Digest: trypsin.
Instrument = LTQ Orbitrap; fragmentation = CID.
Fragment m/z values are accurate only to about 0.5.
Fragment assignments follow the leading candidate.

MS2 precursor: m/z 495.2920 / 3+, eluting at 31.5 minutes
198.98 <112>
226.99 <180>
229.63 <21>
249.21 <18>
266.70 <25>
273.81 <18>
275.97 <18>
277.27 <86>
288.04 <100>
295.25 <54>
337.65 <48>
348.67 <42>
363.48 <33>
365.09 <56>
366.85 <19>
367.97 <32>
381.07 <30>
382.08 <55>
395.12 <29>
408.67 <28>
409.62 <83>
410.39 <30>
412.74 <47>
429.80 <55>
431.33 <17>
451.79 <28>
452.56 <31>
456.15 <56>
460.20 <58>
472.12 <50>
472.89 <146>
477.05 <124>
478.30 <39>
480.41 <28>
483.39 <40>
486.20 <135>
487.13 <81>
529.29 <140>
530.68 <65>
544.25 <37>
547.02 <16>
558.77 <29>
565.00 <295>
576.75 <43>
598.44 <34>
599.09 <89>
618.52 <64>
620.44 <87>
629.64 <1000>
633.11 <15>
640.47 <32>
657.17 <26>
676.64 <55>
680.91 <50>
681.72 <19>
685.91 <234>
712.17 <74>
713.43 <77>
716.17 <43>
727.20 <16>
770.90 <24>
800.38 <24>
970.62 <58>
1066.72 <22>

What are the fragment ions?
226.99: b2+
288.04: y2+
348.67: b6++
412.74: b7++
472.89: y8++
529.29: y9++
565.00: y10++
599.09: b11++
620.44: y11-H2O++
629.64: y11++
685.91: y12++

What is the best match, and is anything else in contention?
ILEAIRQSGLDIR
Assignment confidence: 99%

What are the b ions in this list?
b2, b6, b7 and b11.

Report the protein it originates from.
GDP-mannose 4,6-dehydratase (gmd, A0A2T5IQ36), residues 112 to 124.

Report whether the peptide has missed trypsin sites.
1, located after R6.